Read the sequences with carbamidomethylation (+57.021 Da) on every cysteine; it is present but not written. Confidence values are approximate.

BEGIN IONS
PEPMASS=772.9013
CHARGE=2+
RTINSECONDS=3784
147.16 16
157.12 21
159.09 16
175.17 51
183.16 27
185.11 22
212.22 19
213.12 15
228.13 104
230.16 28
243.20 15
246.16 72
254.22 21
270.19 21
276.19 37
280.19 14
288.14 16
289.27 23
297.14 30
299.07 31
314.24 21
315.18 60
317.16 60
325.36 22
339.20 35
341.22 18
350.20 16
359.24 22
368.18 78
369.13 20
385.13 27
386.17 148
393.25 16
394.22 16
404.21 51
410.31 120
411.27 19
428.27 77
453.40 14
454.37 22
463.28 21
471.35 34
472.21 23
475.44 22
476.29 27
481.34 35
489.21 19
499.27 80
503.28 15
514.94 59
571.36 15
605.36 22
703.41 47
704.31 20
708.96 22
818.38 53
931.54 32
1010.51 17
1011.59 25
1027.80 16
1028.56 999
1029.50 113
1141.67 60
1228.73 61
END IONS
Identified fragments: y2 = 276.19; y4 = 476.29; y5 = 605.36; y7 = 818.38; y8 = 931.54; y9 = 1028.56; y9++ = 514.94; y10 = 1141.67; y11 = 1228.73; b3 = 246.16; b4 = 317.16; b5 = 404.21; y9-NH3 = 1011.59; b3-H2O = 228.13; b5-H2O = 386.17; b6-H2O = 499.27; a2 = 147.16; a4 = 289.27; y9 M+1 = 1029.50
Ranking:
1) SSAASIPLNVEAQ[+0.9840]TR (98%)
PTMs: deamidation on Q13 | Formula: C64H109N19O25 | Precursor error: +2.5 ppm | Share of listed intensity explained: 62% | Bonds covered: 9 of 14 | Precursor neutral mass: 1543.788 Da | Order not shown by the fragments: S1-A3, N9-V10, A12-Q13, T14-R15

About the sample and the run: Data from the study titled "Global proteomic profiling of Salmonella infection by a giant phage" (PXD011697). Sample from Salmonella phage SPN3US. The sample: material: cells; medium: M9CA medium with glucose. Peptides were generated by digestion with trypsin. The measurements were made on Orbitrap Fusion Lumos. Expect fragment mass errors of up to 0.5 m/z.